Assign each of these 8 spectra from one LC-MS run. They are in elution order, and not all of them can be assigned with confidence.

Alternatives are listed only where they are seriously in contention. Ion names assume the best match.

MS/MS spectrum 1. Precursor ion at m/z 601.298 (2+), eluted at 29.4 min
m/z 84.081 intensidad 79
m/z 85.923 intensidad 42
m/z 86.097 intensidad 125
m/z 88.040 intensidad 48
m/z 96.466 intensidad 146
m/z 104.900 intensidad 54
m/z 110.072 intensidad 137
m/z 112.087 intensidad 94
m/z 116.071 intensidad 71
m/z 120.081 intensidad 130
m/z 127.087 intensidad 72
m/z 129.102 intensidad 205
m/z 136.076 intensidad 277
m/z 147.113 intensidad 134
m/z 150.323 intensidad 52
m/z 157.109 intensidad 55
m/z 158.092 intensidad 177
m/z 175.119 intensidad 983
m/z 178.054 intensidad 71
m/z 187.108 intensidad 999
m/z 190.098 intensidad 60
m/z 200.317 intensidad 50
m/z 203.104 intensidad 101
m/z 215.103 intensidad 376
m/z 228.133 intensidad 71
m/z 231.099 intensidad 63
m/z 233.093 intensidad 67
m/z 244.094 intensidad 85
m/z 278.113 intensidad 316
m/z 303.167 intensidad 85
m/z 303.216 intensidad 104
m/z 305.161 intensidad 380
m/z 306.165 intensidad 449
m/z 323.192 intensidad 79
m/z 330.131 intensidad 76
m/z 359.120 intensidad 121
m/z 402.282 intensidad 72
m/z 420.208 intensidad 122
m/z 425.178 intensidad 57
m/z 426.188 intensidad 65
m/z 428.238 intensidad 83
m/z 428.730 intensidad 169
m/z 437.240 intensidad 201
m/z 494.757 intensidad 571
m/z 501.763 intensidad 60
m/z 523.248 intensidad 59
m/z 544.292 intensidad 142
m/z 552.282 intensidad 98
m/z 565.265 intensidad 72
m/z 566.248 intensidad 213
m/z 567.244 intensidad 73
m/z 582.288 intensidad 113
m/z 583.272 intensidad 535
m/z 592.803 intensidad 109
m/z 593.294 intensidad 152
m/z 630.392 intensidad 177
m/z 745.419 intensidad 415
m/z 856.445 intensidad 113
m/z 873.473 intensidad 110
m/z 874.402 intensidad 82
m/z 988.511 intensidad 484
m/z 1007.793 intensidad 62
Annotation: -
Matches: unknown
Part of the spectrum fits: DVDQDEVVKR [z=2] - 175.119 is y1 | 215.103 is b2 | 303.216 is y2 | 330.131 is b3 | 402.282 is y3 | 630.392 is y5 | 745.419 is y6 | 873.473 is y7 | 988.511 is y8

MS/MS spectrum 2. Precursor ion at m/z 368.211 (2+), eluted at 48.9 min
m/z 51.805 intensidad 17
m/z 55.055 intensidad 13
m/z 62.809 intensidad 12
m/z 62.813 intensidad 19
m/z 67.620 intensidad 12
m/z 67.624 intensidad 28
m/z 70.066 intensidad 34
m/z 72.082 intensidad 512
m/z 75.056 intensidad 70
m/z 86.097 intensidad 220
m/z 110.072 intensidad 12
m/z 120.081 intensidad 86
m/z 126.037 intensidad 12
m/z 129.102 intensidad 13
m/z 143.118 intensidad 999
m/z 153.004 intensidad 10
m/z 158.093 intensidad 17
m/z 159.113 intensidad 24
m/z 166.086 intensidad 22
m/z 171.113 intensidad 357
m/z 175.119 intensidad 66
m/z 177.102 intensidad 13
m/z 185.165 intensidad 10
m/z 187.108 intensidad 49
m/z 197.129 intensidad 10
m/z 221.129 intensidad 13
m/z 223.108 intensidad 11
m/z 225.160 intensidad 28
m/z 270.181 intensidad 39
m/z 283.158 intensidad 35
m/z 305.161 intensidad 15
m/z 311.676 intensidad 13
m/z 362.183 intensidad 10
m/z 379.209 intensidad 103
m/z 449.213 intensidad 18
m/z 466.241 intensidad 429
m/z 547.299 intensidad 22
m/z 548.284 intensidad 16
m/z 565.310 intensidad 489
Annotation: 72.082 is V immonium | 86.097 is L/I immonium | 120.081 is F immonium | 143.118 is a2 | 158.093 is y1-17 | 159.113 is VS-28 internal | 171.113 is b2 | 175.119 is y1 | 187.108 is VS internal | 270.181 is b3 | 283.158 is y5(2+) | 305.161 is y2-17 | 362.183 is y3-17 | 379.209 is y3 | 449.213 is y4-17 | 466.241 is y4 | 547.299 is y5-18 | 548.284 is y5-17 | 565.310 is y5
Matches:
  GIVSGFR	low

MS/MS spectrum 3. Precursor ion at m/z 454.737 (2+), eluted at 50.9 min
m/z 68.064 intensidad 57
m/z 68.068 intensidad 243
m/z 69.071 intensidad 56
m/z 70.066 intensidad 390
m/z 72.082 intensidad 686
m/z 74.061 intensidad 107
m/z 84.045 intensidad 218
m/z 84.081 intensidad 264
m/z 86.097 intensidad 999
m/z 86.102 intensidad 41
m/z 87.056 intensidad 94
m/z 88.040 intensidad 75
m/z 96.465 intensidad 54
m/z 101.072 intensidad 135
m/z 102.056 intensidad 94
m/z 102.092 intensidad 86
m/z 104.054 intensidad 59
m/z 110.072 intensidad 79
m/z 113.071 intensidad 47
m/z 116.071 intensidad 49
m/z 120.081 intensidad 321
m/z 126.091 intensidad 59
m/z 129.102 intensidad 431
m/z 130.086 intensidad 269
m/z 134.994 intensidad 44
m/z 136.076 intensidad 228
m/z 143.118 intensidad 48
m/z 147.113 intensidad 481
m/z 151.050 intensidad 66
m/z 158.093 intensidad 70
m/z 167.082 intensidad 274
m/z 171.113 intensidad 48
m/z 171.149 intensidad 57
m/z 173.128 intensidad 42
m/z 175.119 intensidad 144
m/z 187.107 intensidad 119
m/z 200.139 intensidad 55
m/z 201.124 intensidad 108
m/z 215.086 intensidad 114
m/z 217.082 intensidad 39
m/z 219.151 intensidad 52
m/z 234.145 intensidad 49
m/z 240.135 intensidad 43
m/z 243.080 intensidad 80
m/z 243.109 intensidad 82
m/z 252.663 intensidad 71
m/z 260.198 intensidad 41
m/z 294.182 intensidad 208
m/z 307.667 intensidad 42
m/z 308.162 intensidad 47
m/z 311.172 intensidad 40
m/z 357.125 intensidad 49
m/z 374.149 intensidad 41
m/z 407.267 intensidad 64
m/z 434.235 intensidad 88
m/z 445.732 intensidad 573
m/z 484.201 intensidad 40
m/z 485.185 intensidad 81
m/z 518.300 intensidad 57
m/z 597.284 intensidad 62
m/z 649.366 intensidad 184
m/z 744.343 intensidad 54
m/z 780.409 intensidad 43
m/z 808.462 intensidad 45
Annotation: 84.045 is Q-17 immonium | 84.081 is K-17 immonium | 86.097 is L/I immonium | 87.056 is N immonium | 101.072 is a1 | 104.054 is M immonium | 120.081 is F immonium | 129.102 is y1-18 | 130.086 is y1-17 | 147.113 is y1 | 243.080 is b2-17 | 243.109 is NQ internal | 294.182 is y2 | 357.125 is b3-17 | 374.149 is b3 | 407.267 is y3 | 445.732 is parent-18(2+) | 484.201 is b4-18 | 485.185 is b4-17 | 518.300 is y4-17 | 597.284 is b5-18 | 649.366 is y5 | 744.343 is b6-18 | 780.409 is y6
Matches:
  QMNQLFK	fairly high

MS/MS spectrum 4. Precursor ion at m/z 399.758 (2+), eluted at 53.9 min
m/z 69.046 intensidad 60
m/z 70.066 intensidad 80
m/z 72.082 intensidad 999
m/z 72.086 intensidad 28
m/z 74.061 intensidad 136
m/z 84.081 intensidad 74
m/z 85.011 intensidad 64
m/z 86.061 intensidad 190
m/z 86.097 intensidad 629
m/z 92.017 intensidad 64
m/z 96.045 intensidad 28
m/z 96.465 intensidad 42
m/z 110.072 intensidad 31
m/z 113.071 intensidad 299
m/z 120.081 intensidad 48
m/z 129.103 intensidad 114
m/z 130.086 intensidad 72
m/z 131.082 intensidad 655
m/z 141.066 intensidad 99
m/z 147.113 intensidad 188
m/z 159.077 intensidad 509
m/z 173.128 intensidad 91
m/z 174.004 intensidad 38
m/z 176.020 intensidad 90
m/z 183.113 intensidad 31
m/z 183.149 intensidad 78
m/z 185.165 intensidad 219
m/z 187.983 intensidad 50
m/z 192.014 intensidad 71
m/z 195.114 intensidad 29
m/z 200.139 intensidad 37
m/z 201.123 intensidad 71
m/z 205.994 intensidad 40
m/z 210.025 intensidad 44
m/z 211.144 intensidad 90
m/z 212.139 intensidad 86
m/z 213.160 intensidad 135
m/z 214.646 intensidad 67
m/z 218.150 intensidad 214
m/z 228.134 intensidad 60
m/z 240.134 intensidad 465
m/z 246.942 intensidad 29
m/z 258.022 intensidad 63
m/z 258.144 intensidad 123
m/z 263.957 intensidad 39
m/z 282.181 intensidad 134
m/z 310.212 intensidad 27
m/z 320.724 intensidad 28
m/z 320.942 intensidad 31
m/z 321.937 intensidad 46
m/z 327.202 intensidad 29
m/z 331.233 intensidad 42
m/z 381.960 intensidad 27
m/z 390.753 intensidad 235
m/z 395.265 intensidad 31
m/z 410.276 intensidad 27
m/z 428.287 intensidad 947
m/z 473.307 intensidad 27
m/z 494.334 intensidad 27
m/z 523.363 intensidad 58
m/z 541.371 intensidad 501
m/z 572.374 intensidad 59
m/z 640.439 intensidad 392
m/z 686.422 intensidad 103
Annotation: 70.066 is P immonium | 72.082 is V immonium | 74.061 is T immonium | 84.081 is K-17 immonium | 86.097 is L/I immonium | 129.103 is y1-18 | 130.086 is y1-17 | 131.082 is a2 | 141.066 is b2-18 | 147.113 is y1 | 159.077 is b2 | 183.149 is LP-28 internal | 185.165 is VL-28 internal | 200.139 is y2-18 | 201.123 is y2-17 | 211.144 is LP internal | 213.160 is VL internal | 214.646 is y4(2+) | 218.150 is y2 | 240.134 is b3-18 | 258.144 is b3 | 282.181 is PLA internal | 310.212 is VLP internal | 320.724 is y6(2+) | 331.233 is y3 | 390.753 is parent-18(2+) | 395.265 is LPLA internal | 410.276 is y4-18 | 428.287 is y4 | 541.371 is y5 | 640.439 is y6
Matches:
  GTVLPLAK	fairly high

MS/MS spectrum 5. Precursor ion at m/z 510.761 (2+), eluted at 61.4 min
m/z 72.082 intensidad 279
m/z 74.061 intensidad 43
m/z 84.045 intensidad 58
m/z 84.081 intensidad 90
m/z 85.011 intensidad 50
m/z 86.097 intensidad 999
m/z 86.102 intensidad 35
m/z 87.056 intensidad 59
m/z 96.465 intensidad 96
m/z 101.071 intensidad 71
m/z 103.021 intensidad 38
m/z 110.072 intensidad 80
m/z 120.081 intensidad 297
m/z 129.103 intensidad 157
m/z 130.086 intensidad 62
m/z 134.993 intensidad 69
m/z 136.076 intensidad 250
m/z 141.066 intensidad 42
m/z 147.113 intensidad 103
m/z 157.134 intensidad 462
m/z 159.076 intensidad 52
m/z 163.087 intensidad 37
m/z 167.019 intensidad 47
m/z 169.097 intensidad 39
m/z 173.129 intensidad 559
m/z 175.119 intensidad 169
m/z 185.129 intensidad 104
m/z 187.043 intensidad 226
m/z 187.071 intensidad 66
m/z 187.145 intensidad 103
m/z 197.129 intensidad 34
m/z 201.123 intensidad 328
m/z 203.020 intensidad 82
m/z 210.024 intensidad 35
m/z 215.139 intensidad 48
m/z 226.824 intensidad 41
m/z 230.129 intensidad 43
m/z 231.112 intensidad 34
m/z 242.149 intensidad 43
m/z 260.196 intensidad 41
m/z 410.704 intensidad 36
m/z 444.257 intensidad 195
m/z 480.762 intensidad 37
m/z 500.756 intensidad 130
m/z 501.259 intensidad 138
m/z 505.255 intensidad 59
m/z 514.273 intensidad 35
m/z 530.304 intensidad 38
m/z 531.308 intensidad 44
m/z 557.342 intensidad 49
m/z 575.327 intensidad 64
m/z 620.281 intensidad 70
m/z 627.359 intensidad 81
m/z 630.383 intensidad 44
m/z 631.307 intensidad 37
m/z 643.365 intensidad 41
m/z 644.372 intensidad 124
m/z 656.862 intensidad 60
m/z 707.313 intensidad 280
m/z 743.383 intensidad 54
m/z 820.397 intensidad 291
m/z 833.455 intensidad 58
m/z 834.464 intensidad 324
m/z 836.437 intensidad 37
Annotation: 86.097 is L/I immonium | 173.129 is a2 | 175.119 is y1 | 201.123 is b2 | 410.704 is y7(2+) | 505.255 is y4 | 620.281 is y5 | 707.313 is y6 | 820.397 is y7
Matches:
  SLLSDC[+57.0215]GLR	medium

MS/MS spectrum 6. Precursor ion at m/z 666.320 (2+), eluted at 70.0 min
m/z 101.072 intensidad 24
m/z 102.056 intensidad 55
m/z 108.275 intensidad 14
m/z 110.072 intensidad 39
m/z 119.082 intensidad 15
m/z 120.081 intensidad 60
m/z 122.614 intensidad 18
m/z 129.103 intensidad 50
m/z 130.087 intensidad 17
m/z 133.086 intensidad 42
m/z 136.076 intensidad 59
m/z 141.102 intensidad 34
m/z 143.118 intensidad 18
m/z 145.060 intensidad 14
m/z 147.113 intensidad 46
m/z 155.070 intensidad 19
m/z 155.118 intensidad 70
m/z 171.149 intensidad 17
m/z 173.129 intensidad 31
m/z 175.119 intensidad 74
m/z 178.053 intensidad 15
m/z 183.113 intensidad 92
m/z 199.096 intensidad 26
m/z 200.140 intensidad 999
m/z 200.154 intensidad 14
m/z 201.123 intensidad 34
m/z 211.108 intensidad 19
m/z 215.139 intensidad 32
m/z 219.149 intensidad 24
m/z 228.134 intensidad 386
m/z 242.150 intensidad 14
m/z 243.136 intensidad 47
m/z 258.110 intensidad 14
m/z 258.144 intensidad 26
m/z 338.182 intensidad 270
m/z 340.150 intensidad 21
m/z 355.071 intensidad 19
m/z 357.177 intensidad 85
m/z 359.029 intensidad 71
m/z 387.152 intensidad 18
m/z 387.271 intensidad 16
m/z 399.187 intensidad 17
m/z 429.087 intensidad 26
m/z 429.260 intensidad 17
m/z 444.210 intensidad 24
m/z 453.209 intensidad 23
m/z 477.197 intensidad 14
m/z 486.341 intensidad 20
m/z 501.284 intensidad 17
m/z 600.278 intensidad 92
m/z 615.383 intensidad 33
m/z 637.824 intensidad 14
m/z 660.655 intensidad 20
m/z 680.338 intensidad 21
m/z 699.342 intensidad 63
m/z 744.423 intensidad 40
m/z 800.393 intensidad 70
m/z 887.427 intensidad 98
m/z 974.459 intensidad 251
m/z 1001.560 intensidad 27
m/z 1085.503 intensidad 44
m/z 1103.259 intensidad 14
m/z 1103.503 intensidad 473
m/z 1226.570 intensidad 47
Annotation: -
Matches: no reliable match

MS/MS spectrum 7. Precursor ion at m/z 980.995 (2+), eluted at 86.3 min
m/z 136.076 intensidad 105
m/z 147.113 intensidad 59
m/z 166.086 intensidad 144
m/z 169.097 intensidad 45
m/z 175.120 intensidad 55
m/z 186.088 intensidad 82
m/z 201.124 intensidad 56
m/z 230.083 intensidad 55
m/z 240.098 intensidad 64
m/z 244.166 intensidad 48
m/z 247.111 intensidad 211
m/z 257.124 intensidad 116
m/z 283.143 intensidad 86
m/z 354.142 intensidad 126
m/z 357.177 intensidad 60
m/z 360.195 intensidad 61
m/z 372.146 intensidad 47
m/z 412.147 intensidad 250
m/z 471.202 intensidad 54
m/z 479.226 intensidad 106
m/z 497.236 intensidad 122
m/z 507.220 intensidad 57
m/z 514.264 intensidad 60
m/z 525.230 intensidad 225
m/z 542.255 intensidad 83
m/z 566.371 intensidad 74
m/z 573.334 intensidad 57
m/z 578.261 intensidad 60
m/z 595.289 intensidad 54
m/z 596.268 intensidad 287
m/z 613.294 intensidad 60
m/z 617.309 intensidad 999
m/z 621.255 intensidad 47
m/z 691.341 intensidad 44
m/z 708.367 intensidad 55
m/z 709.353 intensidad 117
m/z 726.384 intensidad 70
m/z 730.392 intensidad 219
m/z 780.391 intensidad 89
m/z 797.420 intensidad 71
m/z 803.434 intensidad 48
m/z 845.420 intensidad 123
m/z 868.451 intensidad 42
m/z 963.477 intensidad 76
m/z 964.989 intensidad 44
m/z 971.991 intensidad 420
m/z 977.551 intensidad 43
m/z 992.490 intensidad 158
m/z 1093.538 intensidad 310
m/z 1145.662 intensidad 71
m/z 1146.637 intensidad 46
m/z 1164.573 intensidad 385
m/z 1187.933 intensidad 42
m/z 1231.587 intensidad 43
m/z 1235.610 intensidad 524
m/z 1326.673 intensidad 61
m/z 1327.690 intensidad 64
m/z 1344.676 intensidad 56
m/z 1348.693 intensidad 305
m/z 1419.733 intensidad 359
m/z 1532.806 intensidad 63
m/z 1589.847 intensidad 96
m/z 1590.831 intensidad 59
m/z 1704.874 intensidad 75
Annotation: -
Matches: no confident match

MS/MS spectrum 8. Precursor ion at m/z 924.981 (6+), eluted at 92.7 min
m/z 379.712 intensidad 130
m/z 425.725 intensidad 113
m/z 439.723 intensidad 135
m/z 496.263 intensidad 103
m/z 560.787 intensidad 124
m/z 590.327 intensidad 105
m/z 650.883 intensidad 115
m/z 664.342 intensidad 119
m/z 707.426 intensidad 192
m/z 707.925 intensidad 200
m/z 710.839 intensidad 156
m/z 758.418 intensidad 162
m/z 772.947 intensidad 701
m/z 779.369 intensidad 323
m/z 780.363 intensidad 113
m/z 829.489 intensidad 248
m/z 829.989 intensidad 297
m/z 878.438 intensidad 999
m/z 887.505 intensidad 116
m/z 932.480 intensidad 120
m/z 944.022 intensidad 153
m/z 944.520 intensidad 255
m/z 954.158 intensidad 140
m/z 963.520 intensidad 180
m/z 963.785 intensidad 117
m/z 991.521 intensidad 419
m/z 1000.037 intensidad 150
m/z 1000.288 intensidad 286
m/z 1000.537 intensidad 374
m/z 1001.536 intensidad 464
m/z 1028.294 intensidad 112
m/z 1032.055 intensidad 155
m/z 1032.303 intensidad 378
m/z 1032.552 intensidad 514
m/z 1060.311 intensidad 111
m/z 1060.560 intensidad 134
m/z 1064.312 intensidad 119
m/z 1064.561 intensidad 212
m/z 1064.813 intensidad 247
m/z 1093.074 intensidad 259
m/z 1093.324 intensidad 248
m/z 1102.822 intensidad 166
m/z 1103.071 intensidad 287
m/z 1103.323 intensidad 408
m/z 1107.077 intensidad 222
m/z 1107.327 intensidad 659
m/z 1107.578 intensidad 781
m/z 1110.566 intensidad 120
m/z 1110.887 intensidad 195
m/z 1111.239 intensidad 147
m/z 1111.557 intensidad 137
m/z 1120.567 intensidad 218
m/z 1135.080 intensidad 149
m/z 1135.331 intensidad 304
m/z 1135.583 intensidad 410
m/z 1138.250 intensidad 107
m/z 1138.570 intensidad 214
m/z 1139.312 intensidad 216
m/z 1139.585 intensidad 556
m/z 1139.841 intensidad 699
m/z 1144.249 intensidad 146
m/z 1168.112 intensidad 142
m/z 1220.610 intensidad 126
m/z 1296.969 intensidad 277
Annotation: -
Matches: unknown

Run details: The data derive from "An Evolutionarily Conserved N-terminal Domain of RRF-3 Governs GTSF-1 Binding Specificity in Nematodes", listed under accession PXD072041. The study covers Caenorhabditis briggsae and Pristionchus pacificus. Sample details: material: whole animals (gravid adults); genotype: wild type; treatment: IgG control (rabbit IgG); time: adult; extract: immunoprecipitation. Digestion of the proteins employed trypsin. The instrument in this experiment was Q Exactive Plus; ions were fragmented by HCD.